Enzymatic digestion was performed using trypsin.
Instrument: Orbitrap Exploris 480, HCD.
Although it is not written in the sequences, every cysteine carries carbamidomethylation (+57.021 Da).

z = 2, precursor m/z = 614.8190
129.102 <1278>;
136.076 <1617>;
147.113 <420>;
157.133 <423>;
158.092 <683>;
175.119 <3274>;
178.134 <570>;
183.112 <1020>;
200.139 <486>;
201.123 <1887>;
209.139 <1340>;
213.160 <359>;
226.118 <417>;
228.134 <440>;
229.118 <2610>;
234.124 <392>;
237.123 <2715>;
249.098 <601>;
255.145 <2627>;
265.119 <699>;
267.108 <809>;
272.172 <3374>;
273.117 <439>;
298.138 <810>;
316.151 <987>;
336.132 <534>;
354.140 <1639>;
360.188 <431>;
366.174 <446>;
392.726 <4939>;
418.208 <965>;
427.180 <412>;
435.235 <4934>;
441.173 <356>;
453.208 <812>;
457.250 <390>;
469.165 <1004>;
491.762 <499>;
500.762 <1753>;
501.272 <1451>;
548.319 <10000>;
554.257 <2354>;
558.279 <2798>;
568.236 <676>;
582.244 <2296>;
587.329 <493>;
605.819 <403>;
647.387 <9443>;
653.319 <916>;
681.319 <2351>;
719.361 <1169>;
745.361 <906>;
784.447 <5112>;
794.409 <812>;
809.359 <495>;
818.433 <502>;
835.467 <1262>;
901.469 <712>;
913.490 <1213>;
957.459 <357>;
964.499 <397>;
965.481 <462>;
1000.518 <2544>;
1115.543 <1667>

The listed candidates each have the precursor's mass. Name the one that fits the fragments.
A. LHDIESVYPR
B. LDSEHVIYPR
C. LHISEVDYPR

B, that is, LDSEHVIYPR. How many b and y ions does each candidate match? 8 for A, 19 for B and 7 for C.

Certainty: near certain, 99%
Fragment annotation:
imm Y	136.08
y1-NH3	158.09
y1	175.12
a2	201.12
internal-VI	213.16
b2	229.12
internal-EH-H2O	249.10
y2-NH3	255.15
internal-EH	267.11
y2	272.17
b3-H2O	298.14
b3	316.15
internal-SEH-H2O	336.13
internal-SEH	354.14
internal-EHV	366.17
y6^2	392.73
y3-NH3	418.21
b4-H2O	427.18
y3	435.24
internal-SEHV	453.21
y7^2	457.25
internal-DSEH	469.17
y8-H2O^2	491.76
y8^2	500.76
y4	548.32
a5	554.26
y9^2	558.28
b5	582.24
precursor-H2O^2	605.82
y5	647.39
b6	681.32
y6	784.45
b7	794.41
y7	913.49
b8	957.46
y8	1000.52
y9	1115.54